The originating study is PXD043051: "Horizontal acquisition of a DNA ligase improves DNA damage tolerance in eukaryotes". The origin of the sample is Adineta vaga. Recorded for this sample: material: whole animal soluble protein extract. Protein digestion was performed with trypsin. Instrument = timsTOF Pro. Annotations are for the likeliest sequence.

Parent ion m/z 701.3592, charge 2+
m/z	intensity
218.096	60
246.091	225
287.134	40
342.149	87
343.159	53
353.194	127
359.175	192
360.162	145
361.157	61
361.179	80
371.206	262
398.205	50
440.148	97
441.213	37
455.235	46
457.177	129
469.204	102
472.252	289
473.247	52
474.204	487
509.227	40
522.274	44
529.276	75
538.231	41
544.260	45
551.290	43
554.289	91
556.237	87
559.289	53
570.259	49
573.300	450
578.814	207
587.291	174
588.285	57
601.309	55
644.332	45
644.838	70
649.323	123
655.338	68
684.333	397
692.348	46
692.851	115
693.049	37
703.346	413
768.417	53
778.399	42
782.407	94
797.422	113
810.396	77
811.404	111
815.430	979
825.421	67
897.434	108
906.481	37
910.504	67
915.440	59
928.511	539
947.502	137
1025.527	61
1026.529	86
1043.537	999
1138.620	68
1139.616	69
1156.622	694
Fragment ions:
371.206 y3
472.252 y4
573.300 y5
815.430 y7
928.511 y8
1043.537 y9
522.274 y9^2+
1156.622 y10
578.814 y10^2+
644.332 y11^2+
246.091 b2
359.175 b3
474.204 b4
587.291 b5
353.194 y3-18
684.333 y6-18
343.159 y6-17^2+
797.422 y7-18
910.504 y8-18
1025.527 y9-18
1138.620 y10-18
342.149 b3-17
457.177 b4-17
570.259 b5-17
811.404 b7-18
218.096 a2
559.289 a5
692.348 precursor-18^2+
360.162 internal-MLD
469.204 internal-ETTH
644.838 y11^2+ 13C
1139.616 y10-18 13C
Possible identities:
1) NMLDLIETTHSK - confident, 99%
Theoretical neutral mass: 1400.6970 Da
Precursor mass error: +4.9 ppm
Explained intensity: 75%
Cleavages seen: 8 of 11
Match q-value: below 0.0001
Neutral mass: 1400.704 Da